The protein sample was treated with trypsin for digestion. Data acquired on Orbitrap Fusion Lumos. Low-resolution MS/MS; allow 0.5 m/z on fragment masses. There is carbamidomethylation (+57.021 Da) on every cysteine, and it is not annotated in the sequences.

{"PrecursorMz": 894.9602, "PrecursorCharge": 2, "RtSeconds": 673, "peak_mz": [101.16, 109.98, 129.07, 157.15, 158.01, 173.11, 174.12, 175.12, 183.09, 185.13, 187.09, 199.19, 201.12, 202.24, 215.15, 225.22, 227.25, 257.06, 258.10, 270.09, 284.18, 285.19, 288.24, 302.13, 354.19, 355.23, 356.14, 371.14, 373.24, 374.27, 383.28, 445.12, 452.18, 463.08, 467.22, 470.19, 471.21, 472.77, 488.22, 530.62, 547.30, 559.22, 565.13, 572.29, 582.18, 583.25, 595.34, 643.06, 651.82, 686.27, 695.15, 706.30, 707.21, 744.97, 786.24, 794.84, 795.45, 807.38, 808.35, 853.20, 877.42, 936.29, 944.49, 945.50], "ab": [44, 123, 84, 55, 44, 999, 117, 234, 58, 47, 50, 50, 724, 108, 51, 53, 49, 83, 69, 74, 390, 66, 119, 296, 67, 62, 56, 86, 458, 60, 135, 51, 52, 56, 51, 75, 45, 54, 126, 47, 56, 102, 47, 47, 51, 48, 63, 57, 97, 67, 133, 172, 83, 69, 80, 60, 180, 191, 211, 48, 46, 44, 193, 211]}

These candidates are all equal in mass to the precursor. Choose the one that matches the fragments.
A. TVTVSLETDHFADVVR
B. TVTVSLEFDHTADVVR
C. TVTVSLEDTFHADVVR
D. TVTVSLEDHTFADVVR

D
Matches (b and y ions) = 12 for A, 13 for B, 13 for C and 15 for D.

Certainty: confident, 99%
Ion assignments: 109.98: immonium H; 157.15: y1-18; 173.11: a2; 175.12: y1; 183.09: b2-18; 201.12: b2; 257.06: y2-17; 284.18: b3-18; 302.13: b3; 373.24: y3; 374.27: y3 M+1; 383.28: b4-18; 472.77: y8^2; 488.22: y4 or b5; 559.22: y5; 706.30: y6; 707.21: y6 M+1; 794.84: y14^2; 807.38: y7; 944.49: y8